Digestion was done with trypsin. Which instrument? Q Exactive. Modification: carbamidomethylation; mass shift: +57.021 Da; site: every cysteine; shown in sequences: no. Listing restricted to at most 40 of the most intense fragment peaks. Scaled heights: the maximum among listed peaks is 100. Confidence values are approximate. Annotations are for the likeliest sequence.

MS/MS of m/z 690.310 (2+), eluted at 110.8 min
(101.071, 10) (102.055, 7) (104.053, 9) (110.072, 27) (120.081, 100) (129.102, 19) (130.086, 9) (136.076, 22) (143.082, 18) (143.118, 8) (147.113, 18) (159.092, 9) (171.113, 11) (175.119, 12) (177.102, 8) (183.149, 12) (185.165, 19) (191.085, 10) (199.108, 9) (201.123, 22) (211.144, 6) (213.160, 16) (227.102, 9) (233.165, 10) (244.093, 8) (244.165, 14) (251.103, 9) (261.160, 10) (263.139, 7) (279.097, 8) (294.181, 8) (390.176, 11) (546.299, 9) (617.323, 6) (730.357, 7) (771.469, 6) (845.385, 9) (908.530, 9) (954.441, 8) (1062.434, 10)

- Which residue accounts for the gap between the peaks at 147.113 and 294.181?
  Delta = 147.068; match: phenylalanine (F) (residue mass 147.068).

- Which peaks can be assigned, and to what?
  147.113 [y1]; 294.181 [y2]; 730.357 [y5]; 845.385 [y6]; 1062.434 [y8]; 171.113 [b2]; 129.102 [y1-H2O]; 130.086 [y1-NH3]; 143.118 [a2]; 120.081 [immonium F]; 136.076 [immonium Y]

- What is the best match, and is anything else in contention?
  LGFGCDYCLFK
How sure: firm

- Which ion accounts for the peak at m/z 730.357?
  The signal at m/z 730.357 corresponds to y5, namely the last 5 residues (YCLFK), charge 1+.

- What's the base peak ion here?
  m/z 120.081 is identified as immonium F, representing the immonium ion of phenylalanine.